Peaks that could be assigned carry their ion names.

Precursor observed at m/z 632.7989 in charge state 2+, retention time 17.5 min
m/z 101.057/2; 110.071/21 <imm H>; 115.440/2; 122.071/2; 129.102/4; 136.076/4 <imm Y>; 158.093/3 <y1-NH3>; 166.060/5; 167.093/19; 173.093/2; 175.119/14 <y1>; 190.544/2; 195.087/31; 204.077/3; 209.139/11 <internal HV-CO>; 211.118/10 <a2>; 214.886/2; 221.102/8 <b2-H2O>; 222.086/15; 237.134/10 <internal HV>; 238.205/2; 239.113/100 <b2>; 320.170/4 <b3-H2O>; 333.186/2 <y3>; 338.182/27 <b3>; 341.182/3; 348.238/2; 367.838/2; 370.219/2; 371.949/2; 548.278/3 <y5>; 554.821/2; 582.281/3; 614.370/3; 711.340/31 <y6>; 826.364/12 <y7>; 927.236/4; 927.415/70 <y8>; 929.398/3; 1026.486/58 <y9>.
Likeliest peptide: THVTDYTNASR - 99%
Calculated mass: 1263.5844 Da
Precursor mass error: -0.9 ppm
Explained intensity: 77%
Bond coverage: 7 of 10
Order not shown by the fragments: T1-H2, T7-N8, A9-S10

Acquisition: Peptides were produced with trypsin as the protease. MS used: Q Exactive.